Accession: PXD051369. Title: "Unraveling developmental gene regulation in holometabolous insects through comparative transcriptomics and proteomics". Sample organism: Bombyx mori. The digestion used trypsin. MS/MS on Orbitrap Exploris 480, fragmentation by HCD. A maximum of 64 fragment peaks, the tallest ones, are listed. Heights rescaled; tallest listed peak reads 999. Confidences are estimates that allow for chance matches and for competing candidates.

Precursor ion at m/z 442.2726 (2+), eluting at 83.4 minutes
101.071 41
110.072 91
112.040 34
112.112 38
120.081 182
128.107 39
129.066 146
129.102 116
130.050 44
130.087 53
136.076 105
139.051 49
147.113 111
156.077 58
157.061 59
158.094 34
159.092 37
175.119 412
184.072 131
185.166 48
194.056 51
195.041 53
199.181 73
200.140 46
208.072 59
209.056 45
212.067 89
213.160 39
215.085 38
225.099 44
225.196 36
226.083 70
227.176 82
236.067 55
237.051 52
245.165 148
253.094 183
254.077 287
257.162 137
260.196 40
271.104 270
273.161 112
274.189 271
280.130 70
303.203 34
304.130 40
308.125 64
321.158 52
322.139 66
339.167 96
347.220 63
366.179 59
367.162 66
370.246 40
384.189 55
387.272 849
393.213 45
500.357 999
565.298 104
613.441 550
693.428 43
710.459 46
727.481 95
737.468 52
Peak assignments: 129.066: a1+, 157.061: b1+, 158.094: y1-NH3+, 175.119: y1+, 185.166: internal IV-CO, 199.181: internal LL-CO, 213.160: internal IV, 227.176: internal LL, 253.094: b2-H2O+, 254.077: b2-NH3+, 257.162: y2-NH3+, 271.104: b2+, 274.189: y2+, 366.179: b3-H2O+, 367.162: b3-NH3+, 370.246: y3-NH3+, 384.189: b3+, 387.272: y3+, 500.357: y4+, 613.441: y5+, 710.459: y6-NH3+, 727.481: y6+
Putative IDs:
1) (+42.01)-NNLLIVR [80%]
Neutral mass: 882.531 Da